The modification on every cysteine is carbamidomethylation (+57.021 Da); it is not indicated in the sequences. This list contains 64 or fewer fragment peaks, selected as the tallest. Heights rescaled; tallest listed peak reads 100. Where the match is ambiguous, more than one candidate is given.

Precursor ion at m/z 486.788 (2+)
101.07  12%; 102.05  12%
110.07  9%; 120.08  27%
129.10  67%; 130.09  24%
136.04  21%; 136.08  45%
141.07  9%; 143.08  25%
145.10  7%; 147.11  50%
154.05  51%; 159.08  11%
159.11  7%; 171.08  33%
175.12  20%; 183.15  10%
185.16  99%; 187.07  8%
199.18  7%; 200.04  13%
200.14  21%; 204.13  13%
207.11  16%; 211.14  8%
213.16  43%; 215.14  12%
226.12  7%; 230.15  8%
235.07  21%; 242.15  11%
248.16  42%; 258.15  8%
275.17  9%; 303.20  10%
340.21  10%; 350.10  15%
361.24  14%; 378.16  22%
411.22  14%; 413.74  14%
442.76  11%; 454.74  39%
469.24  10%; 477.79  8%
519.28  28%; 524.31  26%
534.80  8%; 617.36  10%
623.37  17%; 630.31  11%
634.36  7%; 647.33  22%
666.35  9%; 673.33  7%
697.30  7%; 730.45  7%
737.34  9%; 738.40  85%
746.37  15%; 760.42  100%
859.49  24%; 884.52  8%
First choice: IVLQSEVGK
Confidence: confident
Modifications: none; Theoretical neutral mass: 971.5651 Da; Matched intensity: 41%; Backbone bonds with an ion: 7 of 8; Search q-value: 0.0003; Precursor neutral mass: 971.561 Da; Residues the ladder does not order: S5-E6
Peaks accounted for:
101.07  12% = immonium Q; 102.05  12% = immonium E
110.07  9% = ?; 120.08  27% = ?
129.10  67% = y1-H2O+; 130.09  24% = y1-NH3+
136.04  21% = ?; 136.08  45% = ?
141.07  9% = ?; 143.08  25% = ?
145.10  7% = ?; 147.11  50% = y1+
154.05  51% = ?; 159.08  11% = ?
159.11  7% = ?; 171.08  33% = ?
175.12  20% = ?; 183.15  10% = ?
185.16  99% = a2+; 187.07  8% = ?
199.18  7% = ?; 200.04  13% = ?
200.14  21% = ?; 204.13  13% = y2+
207.11  16% = ?; 211.14  8% = ?
213.16  43% = b2+; 215.14  12% = ?
226.12  7% = ?; 230.15  8% = ?
235.07  21% = ?; 242.15  11% = ?
248.16  42% = ?; 258.15  8% = ?
275.17  9% = ?; 303.20  10% = y3+
340.21  10% = ?; 350.10  15% = ?
361.24  14% = ?; 378.16  22% = ?
411.22  14% = ?; 413.74  14% = ?
442.76  11% = ?; 454.74  39% = ?
469.24  10% = ?; 477.79  8% = prec-H2O++
519.28  28% = y5+; 524.31  26% = b5-NH3+
534.80  8% = ?; 617.36  10% = ?
623.37  17% = ?; 630.31  11% = y6-NH3+
634.36  7% = ?; 647.33  22% = y6+
666.35  9% = ?; 673.33  7% = ?
697.30  7% = ?; 730.45  7% = ?
737.34  9% = ?; 738.40  85% = ?
746.37  15% = ?; 760.42  100% = y7+
859.49  24% = y8+; 884.52  8% = ?
Likely co-fragmented peptide: SM[Oxidation]DVYITK (2+, m/z 486.74): b2+ 235.07, y2+ 248.16, b3+ 350.10, y3+ 361.24, y5+ 623.37, y6+ 738.40

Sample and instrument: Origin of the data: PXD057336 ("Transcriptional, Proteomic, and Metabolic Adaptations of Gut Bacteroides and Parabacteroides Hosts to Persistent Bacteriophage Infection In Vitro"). Cleavage enzyme: trypsin. Spectra were acquired by HCD fragmentation; the instrument was Orbitrap Exploris 480.